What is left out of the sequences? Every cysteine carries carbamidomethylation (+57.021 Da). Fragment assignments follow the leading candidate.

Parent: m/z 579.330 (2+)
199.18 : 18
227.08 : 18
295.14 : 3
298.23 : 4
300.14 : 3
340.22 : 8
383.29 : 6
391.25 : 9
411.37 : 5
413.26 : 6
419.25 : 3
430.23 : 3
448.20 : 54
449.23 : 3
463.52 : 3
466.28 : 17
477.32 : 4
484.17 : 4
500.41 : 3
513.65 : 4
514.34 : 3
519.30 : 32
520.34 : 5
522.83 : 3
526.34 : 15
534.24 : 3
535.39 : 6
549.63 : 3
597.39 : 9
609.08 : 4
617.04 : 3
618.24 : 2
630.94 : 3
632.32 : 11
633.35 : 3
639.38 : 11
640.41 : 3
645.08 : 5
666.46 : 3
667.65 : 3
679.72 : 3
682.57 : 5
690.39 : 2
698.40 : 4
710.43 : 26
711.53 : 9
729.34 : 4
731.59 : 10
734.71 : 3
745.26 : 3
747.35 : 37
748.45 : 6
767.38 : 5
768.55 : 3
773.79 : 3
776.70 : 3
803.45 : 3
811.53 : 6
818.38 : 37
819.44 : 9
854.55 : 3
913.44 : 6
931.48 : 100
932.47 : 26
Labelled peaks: y3 +SER 391.25; y4 +G 448.20; y5 +A 519.30; y6 +L 632.32; y7 +D 747.35; y8 +A 818.38; y9 +L 931.48; y9 2+ 466.28; b2 +II 227.08; b3 +L 340.22; b4 +A 411.37; b5 +D 526.34; b6 +L 639.38; b7 +A 710.43; b8 +G 767.38; b9 +S 854.55; y4-H2O 430.23; y7-H2O 729.34; y9-H2O 913.44; a2 199.18; a4 383.29; y4 isotope 449.23; y5 isotope 520.34; y6 isotope 633.35; b6 isotope 640.41; b7 isotope 711.53; y7 isotope 748.45; b8 isotope 768.55; y8 isotope 819.44; y9 isotope 932.47
Possible identities:
1. IILADLAGSER | 98%
Modified residues: none
Formula: C50H88N14O17
Observed mass: 1156.645 Da
Order not shown by the fragments: E10-R11

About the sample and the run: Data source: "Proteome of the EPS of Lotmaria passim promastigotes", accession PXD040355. The digesting enzyme was trypsin. Measured on LTQ Orbitrap Velos (CID). Low-resolution MS/MS; allow 0.5 m/z on fragment masses.